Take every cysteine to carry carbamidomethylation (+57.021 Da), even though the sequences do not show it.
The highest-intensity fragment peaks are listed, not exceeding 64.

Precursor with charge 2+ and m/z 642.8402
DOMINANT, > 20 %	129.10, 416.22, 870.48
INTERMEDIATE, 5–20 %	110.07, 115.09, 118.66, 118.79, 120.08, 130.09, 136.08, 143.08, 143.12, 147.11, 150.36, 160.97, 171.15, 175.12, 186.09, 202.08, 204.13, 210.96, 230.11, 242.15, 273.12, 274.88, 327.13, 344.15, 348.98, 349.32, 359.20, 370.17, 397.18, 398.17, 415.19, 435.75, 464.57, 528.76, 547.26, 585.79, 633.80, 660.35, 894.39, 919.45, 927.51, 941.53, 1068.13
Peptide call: AASNAPLLMGPSR (prob. 0.99)
PTMs: none
Elemental formula: C54H93N17O17S
Calculated monoisotopic mass: 1283.6656 Da
Precursor error: +0.2 ppm
Matched intensity: 59%
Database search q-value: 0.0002
Protein match: Pterin-binding domain-containing protein (AXG93_4542s1520, A0A176W259)
Protein positions: 375-387
Stretches of unproven order: P6-L7, P11-S12
Fragment ions: [(115.09, "a2"), (143.08, "b2"), (175.12, "y1"), (186.09, "internal-NA"), (202.08, "internal-SN"), (230.11, "b3"), (273.12, "internal-ASN"), (327.13, "b4-NH3"), (344.15, "b4"), (359.20, "y3"), (370.17, "internal-SNAP"), (397.18, "b5-H2O"), (398.17, "b5-NH3"), (415.19, "b5"), (416.22, "y4"), (435.75, "y8++"), (547.26, "y5"), (660.35, "y6"), (870.48, "y8"), (941.53, "y9")]

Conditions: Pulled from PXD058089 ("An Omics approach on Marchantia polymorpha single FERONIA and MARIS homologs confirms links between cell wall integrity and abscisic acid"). Sample from Marchantia polymorpha. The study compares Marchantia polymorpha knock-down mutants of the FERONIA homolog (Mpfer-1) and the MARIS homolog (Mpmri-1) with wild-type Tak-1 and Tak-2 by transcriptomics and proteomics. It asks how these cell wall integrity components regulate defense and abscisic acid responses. Cleaved with trypsin. Which instrument and fragmentation? Q Exactive Plus and HCD.